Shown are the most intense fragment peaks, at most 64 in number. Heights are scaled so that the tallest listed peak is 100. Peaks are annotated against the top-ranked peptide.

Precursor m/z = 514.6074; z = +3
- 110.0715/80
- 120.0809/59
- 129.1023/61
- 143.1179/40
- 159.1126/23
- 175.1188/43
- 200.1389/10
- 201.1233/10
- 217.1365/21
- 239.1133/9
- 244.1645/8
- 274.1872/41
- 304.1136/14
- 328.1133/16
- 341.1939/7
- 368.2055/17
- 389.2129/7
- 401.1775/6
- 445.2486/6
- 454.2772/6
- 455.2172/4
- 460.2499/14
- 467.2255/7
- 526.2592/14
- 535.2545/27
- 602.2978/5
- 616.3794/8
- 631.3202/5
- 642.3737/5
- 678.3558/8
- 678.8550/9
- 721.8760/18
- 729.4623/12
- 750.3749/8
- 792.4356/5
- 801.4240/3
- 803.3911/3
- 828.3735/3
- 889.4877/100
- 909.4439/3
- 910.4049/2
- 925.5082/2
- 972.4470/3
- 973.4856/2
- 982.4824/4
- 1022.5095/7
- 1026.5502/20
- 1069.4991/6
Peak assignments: y7 889.49, imm H 110.07, y1 175.12, a2 159.11, y8 1026.55, y12++ 721.88, int SDT 304.11, y11++ M+1 678.86, y11++ 678.36, b7 750.37, int DTIH 467.23, y7++ 445.25, y6 792.44
Proposed sequence: VSDTIHPNNYLIR
Probability correct: 99%
Elemental formula: C68H108N20O21
Precursor mass error: +0.4 ppm
Protein: Plakophilin-4 (Pkp4, Q68FH0)
Position in protein: 105-117
Protein's organism: Mus musculus

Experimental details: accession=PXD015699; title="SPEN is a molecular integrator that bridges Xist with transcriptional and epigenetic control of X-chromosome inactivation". Sample source (organism): Mus musculus. Experimental condition: material: nuclear extract; extract: GFP-trap immunoprecipitate. Peptides were produced with trypsin as the protease. For these measurements the instrument was Q Exactive HF-X and fragmentation was done by HCD.